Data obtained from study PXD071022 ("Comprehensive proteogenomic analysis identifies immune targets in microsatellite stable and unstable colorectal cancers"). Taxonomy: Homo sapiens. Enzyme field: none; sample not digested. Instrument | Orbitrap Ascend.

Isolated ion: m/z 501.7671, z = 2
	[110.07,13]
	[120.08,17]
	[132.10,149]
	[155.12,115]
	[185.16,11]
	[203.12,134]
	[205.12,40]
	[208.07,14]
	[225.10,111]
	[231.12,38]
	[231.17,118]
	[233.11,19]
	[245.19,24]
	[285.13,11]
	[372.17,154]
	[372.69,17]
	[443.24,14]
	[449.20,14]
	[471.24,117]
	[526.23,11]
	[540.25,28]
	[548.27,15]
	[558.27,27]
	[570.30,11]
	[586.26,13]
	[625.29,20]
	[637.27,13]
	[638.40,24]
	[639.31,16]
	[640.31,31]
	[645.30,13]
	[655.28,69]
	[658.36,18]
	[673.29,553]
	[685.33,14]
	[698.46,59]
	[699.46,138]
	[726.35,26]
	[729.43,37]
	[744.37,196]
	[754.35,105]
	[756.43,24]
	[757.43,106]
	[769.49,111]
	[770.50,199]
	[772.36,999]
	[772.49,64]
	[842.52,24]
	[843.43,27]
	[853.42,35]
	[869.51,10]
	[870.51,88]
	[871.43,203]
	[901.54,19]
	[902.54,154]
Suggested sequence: SHFVSDVVI
Probability correct: 0.99
Precursor error: +1.4 ppm | Intensity explained: 64% | Cleavages seen: 7 of 8 | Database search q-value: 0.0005 | Order taken from the database: S1-H2
Labelled peaks: 110.07 immonium H | 120.08 immonium F | 132.10 y1 | 225.10 b2 | 231.17 y2 | 285.13 internal HF | 372.17 b3 | 443.24 a4 | 449.20 internal FVSD | 471.24 b4 | 558.27 b5 | 645.30 a6 | 655.28 b6-18 | 673.29 b6 | 744.37 a7 | 754.35 b7-18 | 772.36 b7 | 843.43 a8 | 853.42 b8-18 | 871.43 b8